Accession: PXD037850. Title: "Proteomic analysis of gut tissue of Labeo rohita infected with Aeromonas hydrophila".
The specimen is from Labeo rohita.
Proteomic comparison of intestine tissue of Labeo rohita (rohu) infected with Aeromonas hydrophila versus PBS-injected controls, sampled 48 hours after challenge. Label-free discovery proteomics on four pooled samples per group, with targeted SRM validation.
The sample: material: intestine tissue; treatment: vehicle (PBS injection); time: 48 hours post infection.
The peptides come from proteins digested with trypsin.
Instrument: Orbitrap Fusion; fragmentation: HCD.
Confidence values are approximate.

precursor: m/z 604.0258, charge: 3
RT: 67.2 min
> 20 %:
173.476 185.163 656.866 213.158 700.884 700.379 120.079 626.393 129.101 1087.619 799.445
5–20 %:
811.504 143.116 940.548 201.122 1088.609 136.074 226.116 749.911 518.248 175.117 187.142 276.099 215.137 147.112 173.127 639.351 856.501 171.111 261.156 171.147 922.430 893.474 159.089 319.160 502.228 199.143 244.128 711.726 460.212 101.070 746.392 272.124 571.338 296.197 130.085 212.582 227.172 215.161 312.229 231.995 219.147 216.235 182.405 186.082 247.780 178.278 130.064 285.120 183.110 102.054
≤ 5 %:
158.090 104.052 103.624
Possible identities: {"VLVVSPQFEGKPLLQR": "confident, 99%"}
Modifications: none | Chemical formula: C84H140N22O22 | Calculated monoisotopic mass: 1809.0513 Da | Precursor error: +2.4 ppm | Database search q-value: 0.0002 | Protein's organism: Labeo rohita | Precursor neutral mass: 1809.056 Da
Matched peaks:
101.07: imm. Q
102.05: imm. E
120.08: imm. F
158.09: y1-NH3
171.15: internal-VV-CO
175.12: y1
185.16: a2
199.14: internal-VV
213.16: b2
226.12: internal-PQ
227.17: internal-LL
312.23: b3
460.21: internal-SPQF
502.23: internal-PQFE
626.39: y5
656.87: y11^2
700.38: y12^2
700.88: y12^2 iso1
749.91: y13^2
799.45: y14^2
811.50: y7
940.55: y8
1087.62: y9